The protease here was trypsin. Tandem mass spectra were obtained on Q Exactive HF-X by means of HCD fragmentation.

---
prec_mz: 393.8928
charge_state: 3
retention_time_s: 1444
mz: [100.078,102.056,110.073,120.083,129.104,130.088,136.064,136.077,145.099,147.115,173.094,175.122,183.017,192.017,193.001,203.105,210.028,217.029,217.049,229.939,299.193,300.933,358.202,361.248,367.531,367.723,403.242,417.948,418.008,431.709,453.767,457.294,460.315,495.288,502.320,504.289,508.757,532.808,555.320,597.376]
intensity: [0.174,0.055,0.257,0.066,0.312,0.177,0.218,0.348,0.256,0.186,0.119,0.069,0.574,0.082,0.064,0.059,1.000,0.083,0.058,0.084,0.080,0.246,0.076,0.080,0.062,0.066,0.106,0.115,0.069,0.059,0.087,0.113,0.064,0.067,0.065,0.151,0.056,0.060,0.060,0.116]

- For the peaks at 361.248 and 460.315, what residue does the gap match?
  Difference 99.067, in line with valine (V) (residue mass 99.068).

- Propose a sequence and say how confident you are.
    ATTTAHHVTIK: 0.99

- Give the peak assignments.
  147.115: y1
361.248: y3
460.315: y4
597.376: y5
299.193: y5^2
367.723: y6^2
403.242: y7^2
453.767: y8^2
504.289: y9^2
173.094: b2
129.104: y1-H2O
130.088: y1-NH3
495.288: y9-H2O^2
145.099: a2
110.073: H immonium

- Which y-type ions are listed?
  y1, y3, y4, y5, y6, y7, y8 and y9.

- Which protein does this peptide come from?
  Heat-inducible transcription repressor HrcA (hrcA, A0AB35FWH2, Leuconostoc gelidum), residues 270 to 280 (shared; other genes: 1).

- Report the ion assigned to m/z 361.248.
  The ion y3 gives the peak at m/z 361.248; it corresponds to the last 3 residues (TIK), charge 1+.